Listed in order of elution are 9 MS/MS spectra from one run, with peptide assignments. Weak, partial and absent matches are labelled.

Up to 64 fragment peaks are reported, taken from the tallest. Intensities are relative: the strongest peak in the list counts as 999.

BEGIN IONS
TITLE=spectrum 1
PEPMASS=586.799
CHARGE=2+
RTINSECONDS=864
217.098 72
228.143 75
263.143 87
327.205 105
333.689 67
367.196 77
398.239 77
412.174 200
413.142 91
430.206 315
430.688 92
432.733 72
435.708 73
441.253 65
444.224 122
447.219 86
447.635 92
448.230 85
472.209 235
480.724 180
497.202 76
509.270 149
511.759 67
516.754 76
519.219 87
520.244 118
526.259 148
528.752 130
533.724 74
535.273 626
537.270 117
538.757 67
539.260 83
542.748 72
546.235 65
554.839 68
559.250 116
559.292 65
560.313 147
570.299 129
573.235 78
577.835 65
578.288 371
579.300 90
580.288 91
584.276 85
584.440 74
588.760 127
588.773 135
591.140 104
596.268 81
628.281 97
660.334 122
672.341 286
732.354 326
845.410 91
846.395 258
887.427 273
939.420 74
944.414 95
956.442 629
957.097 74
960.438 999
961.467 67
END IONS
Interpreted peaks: no ion series assigned
Top candidate: unknown
Precursor neutral mass: 1171.583 Da

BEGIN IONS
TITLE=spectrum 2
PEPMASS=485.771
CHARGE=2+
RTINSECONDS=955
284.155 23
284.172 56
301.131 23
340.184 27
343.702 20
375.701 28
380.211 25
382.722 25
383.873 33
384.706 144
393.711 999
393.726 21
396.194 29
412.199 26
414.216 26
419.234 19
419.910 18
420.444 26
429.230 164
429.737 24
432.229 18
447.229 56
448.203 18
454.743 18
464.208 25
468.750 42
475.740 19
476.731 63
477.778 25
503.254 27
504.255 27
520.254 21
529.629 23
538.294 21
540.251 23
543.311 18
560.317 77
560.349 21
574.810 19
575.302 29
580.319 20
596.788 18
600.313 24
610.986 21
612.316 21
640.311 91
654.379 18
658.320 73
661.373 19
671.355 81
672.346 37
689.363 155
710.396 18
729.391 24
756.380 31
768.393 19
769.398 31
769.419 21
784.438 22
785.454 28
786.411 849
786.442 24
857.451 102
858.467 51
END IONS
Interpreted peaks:
284.172: y2
447.229: y3
560.317: y4
689.363: y5
786.411: y6
393.711: y6²⁺
857.451: y7
429.230: y7²⁺
671.355: y5-H2O
769.398: y6-NH3
384.706: y6-H2O²⁺
301.131: int. YH
340.184: int. PEL
414.216: int. LYH
503.254: int. PELY
640.311: int. PELYH
Top candidate: IAPELYHK, 95%
Chemical formula: C46H71N11O12
Explained intensity: 70%
Precursor neutral mass: 969.527 Da

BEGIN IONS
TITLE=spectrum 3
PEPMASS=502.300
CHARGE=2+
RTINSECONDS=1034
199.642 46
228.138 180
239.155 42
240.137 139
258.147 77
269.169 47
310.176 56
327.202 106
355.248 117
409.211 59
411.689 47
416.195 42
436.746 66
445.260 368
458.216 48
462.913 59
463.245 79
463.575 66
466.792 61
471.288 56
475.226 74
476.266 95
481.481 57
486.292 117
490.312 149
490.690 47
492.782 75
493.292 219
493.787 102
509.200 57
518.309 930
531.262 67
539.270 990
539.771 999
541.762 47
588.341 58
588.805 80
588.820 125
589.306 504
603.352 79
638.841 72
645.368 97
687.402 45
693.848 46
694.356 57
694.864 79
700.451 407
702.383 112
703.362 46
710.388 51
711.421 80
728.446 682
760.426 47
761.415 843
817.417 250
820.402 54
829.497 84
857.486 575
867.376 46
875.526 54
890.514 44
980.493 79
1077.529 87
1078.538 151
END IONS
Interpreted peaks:
486.292: y4
355.248: b3
518.309: b4
728.446: b6
857.486: b7
258.147: y2-H2O
239.155: b2-NH3
711.421: b6-NH3
490.312: a4
700.451: a6
829.497: a7
493.292: p-H2O²⁺
493.787: p-NH3²⁺
Top candidate: RVVYPLEK, 50%
Precursor neutral mass: 1002.585 Da

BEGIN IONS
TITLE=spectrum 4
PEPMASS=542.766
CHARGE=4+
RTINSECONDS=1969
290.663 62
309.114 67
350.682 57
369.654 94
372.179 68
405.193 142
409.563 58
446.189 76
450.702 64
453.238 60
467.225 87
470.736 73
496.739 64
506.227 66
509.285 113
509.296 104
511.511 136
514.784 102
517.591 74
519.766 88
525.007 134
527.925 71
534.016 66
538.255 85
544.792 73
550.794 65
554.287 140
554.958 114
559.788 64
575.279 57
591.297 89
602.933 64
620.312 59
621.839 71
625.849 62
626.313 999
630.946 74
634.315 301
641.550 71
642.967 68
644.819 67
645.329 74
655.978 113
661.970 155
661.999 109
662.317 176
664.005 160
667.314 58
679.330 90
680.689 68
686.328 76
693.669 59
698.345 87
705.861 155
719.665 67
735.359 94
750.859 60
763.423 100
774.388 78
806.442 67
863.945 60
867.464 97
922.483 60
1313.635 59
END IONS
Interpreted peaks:
519.766: y9²⁺
750.859: y12²⁺
634.315: b10²⁺
698.345: b12²⁺
575.279: y10-H2O²⁺
Top candidate: DDPKLVWFEHAGQIQNDR, 60%
Precursor neutral mass: 2167.035 Da

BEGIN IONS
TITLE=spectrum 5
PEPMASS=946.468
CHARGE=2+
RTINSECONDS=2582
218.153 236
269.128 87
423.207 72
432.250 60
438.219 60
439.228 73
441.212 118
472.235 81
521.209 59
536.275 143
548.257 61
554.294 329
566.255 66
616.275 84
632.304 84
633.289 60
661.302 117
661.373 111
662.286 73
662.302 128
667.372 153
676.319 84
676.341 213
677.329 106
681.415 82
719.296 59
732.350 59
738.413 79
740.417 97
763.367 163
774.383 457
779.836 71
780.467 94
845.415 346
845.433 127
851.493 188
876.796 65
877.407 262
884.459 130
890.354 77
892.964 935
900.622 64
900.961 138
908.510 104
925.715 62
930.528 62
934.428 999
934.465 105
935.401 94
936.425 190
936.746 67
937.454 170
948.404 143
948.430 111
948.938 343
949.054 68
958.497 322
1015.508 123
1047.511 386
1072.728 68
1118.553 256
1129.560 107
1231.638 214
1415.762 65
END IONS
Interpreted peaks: no ion series assigned
Top candidate: no peptide assigned
Precursor neutral mass: 1890.921 Da

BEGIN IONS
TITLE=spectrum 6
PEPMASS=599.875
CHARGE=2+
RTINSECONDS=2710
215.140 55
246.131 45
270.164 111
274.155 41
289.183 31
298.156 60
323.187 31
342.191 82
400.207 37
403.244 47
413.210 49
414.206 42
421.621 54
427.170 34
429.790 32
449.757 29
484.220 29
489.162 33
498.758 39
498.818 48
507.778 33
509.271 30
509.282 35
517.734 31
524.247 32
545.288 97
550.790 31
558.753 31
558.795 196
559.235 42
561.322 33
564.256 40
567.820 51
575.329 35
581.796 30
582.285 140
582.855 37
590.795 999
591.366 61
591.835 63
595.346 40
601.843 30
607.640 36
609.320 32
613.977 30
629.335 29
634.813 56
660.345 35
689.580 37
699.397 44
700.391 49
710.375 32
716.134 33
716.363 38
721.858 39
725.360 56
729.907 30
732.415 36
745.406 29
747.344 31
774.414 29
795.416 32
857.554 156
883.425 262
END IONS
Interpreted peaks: no ion series assigned
Top candidate: unassigned
Precursor neutral mass: 1197.735 Da

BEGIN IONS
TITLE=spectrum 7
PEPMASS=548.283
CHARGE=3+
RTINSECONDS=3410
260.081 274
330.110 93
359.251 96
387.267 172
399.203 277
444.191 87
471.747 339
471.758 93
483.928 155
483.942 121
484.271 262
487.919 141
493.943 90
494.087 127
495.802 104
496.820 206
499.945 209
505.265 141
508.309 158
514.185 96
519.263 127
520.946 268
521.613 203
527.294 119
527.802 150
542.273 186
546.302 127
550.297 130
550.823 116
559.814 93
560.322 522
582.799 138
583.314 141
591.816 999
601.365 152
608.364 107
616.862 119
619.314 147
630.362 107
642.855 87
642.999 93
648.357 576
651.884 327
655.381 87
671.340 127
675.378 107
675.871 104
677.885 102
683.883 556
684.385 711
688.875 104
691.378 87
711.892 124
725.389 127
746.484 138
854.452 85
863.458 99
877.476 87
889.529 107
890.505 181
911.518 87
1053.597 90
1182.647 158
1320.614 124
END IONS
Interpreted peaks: no ion series assigned
Top candidate: unassigned
Precursor neutral mass: 1641.827 Da

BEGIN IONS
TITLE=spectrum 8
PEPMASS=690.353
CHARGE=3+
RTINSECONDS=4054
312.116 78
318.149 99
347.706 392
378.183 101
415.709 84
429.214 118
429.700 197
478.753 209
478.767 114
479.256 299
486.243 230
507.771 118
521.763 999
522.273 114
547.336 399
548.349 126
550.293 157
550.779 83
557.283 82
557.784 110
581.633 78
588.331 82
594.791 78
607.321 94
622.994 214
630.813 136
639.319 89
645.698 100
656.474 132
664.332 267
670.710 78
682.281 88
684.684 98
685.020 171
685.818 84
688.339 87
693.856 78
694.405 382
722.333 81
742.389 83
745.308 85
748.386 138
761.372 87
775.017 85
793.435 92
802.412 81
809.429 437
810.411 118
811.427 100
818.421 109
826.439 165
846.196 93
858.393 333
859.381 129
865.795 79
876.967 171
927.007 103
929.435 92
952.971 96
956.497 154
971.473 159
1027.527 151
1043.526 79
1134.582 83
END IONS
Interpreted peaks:
956.497: y7
478.753: y7²⁺
1027.527: y8
429.214: b4
929.435: b9
684.684: p-NH3³⁺
685.020: p-NH3³⁺ M+1
Top candidate: MLSPANSLDIAMEKHQKR, 35%
Precursor neutral mass: 2068.037 Da

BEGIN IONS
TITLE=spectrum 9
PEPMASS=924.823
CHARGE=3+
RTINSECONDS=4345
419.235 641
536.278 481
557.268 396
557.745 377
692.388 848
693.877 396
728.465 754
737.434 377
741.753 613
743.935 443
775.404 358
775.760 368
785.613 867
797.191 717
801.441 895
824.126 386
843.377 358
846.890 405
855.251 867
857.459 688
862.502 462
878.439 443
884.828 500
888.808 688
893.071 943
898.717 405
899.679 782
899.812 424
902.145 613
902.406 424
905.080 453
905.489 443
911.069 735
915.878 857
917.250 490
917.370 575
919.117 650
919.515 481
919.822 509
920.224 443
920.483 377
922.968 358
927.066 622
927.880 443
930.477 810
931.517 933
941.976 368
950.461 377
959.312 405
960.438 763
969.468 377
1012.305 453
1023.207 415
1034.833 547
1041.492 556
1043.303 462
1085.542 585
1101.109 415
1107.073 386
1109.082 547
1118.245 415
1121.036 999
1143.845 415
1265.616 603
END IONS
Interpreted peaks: no ion series assigned
Top candidate: unidentified
Precursor neutral mass: 2771.447 Da

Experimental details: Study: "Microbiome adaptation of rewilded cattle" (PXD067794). Source species: Bos taurus. Recorded for this sample: material: feces; setting: rewilded free-ranging herd, forest and coastal foraging; extract: microbial cell protein, in-gel tryptic digest. Enzyme: trypsin. Analysis was carried out on timsTOF Pro.